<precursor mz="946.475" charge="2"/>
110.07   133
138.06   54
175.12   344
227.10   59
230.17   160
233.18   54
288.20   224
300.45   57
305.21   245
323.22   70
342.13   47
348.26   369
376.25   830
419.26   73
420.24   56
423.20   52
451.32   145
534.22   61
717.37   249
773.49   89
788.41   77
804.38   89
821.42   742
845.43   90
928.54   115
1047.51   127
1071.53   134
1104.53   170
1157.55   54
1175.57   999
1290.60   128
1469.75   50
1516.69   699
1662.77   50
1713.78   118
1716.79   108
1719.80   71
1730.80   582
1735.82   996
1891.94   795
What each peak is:
y1	175.12
y2	288.20
y7	821.42
y9	1047.51
y10	1104.53
y11	1175.57
y12	1290.60
y14	1516.69
b1	376.25
b4	717.37
b5	788.41
b6	845.43
b8	1071.53
y7-NH3	804.38
y11-H2O	1157.55
a1	348.26
precursor	1891.94
PE internal	227.10
PED internal	342.13
PGSYE internal	534.22
cleaved tag	305.21
Putative peptide: [+304.2071]-APEDAGPQ[+0.9840]PGSYEIR
Confidence in the match: high
Also possible: n/a
Modifications: a TMTpro tag on the N-terminus and deamidation on Q8
Chemical formula: C76[13C]7H127N19[15N]2O29
Calculated monoisotopic mass: 1890.9284 Da
Matched intensity: 68%
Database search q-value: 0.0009
Protein: Heme-binding protein 2 (HEBP2, Q9Y5Z4)
Protein positions: 27-41
Precursor neutral mass: 1890.935 Da

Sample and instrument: The biological material was derived from Homo sapiens. Digestion: trypsin. Spectra from Q Exactive HF-X. Fragments with a clear isotope pattern were recalculated as singly charged ions.